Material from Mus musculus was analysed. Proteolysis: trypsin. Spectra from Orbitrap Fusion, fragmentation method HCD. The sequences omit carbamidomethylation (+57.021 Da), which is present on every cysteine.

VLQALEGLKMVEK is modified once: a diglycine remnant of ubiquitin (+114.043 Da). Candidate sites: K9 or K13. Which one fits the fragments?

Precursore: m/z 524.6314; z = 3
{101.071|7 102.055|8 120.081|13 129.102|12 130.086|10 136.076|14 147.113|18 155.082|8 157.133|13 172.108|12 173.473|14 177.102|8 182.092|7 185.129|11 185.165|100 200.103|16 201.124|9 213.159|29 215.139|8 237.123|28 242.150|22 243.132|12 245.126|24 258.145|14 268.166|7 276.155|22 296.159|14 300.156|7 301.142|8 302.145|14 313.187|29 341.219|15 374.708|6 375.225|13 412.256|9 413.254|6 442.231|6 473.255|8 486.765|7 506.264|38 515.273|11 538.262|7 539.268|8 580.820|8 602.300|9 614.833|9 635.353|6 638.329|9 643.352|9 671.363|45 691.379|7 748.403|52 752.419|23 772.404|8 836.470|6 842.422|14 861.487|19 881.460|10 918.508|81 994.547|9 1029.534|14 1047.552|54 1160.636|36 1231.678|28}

Site assignment: K9 (VLQALEGLK[GG]MVEK). y1 at 147.113, y2 at 276.155 and y4 at 506.264 can be matched with the modification on K9, but not with it on K13.

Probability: 0.99
Ion assignments:
- imm Q, 101.071
- imm E, 102.055
- y1-H2O, 129.102
- y1-NH3, 130.086
- y1, 147.113
- internal-AL-CO, 157.133
- internal-QA-CO, 172.108
- internal-AL, 185.129
- a2, 185.165
- internal-QA, 200.103
- b2, 213.159
- internal-LQ, 242.150
- y4-NH3^2+, 245.126
- y2-H2O, 258.145
- y2, 276.155
- internal-LEG, 300.156
- internal-LQA, 313.187
- b3, 341.219
- y5^2+, 374.708
- y3, 375.225
- b4, 412.256
- internal-GLK[GG], 413.254
- internal-QALE, 442.231
- internal-K[GG]MV, 473.255
- y4, 506.264
- y8-H2O^2+, 515.273
- y9^2+, 580.820
- internal-K[GG]MVE, 602.300
- y11-H2O^2+, 671.363
- y5, 748.403
- y6, 861.487
- y7, 918.508
- y8-H2O, 1029.534
- y8, 1047.552
- y9, 1160.636
- y10, 1231.678